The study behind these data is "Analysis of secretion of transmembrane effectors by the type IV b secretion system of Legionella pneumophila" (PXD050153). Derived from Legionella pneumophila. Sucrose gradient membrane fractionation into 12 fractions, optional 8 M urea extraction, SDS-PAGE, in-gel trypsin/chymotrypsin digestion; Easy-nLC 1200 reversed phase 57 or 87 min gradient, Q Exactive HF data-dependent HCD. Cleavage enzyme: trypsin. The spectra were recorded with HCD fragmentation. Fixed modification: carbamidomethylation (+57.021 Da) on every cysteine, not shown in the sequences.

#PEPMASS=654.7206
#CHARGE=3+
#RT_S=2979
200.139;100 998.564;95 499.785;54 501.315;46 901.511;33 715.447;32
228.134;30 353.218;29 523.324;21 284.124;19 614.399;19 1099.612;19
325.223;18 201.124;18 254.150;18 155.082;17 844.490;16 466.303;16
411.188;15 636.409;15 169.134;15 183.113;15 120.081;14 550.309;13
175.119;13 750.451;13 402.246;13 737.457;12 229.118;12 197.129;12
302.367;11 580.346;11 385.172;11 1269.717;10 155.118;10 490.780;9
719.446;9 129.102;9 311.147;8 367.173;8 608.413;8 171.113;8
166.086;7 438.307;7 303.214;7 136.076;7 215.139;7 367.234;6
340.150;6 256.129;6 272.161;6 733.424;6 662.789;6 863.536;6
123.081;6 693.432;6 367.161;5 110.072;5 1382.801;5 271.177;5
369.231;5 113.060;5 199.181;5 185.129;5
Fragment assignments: 200.139 a2, 998.564 y9, 499.785 y9^2, 501.315 y4, 901.511 y8, 715.447 y6, 228.134 b2, 353.218 int(PVGV), 523.324 int(PVGVLG), 284.124 int(PGE), 614.399 y5, 1099.612 y10, 254.150 int(PVG), 155.082 int(PG), 844.490 y7, 466.303 int(PVGVL), 169.134 int(PV-CO), 550.309 y10^2, 175.119 y1, 750.451 b8, 402.246 y3, 197.129 int(PV), 580.346 b6, 385.172 int(TPGE), 1269.717 y12, 490.780 y9-H2O^2, 171.113 int(LG), 215.139 int(IT), 367.234 int(LPVG), 256.129 int(TPG), 272.161 int(GIT), 733.424 b8-NH3, 863.536 b9, 693.432 b7, 1382.801 y13, 271.177 y2-NH3
ID: NLPVGVLGITPGETIVNLR
Reliability: confident
Runners-up: none
PTMs: none; Chemical formula: C88H152N24O26; Error: +4.6 ppm; Backbone bonds with an ion: 13 of 18; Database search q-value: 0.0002; Specificity: one end was not made by the enzyme; Residues the ladder does not order: N1-L2, P3-V6, N17-L18